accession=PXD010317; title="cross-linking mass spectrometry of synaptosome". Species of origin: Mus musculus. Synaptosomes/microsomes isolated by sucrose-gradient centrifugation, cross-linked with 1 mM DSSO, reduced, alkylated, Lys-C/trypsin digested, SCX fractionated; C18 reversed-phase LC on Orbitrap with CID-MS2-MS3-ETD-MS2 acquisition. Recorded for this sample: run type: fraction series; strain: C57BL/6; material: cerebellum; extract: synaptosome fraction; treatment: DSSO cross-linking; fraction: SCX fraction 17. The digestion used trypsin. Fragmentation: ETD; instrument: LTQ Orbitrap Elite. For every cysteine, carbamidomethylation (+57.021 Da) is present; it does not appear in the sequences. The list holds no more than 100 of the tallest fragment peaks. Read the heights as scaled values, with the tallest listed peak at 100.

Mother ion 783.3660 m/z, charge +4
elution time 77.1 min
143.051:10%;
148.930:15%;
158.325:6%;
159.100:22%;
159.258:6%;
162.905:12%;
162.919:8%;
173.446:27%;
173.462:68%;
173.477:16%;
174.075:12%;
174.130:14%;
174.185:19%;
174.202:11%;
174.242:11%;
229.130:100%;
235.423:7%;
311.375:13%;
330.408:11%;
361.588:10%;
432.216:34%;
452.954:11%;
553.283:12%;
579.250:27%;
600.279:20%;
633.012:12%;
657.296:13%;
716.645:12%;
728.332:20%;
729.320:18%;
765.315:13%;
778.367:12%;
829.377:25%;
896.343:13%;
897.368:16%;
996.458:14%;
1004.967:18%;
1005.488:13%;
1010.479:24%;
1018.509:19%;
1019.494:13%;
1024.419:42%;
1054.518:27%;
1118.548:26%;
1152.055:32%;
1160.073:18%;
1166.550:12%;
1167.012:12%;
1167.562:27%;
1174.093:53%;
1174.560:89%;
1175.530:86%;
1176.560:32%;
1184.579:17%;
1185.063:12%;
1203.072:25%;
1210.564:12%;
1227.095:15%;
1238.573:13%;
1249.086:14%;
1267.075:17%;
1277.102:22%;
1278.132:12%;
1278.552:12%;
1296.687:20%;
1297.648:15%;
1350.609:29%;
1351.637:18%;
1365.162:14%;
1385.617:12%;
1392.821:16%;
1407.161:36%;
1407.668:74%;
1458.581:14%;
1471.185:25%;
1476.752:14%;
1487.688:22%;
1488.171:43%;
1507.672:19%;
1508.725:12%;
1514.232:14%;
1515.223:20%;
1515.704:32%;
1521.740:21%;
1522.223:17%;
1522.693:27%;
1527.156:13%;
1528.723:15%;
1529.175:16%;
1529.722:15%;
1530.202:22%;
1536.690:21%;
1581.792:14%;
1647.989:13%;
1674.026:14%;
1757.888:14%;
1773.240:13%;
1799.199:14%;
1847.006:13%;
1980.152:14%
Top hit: SSEAAHGATLPTRGPELSAQEQMEGM[Oxidation]LCR (high)
Share of listed intensity explained: 25%
Bond coverage: 13 of 28
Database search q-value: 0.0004
From protein: Spectrin beta chain (Sptbn2, Q68FG2)
Species: Mus musculus
Peak labels: 159.100 (z1), 432.216 (z3), 579.250 (z4), 600.279 (c6), 657.296 (c7), 728.332 (c8), 765.315 (z6), 829.377 (c9), 896.343 (z7), 897.368 (z7+H), 996.458 (z17(2+)), 1024.419 (z8), 1054.518 (c21(2+)), 1118.548 (c22(2+)), 1152.055 (z20(2+)), 1277.102 (c25(2+)), 1296.687 (c13), 1350.609 (c26(2+)), 1407.161 (c27(2+)), 1407.668 (c27(2+) isotope)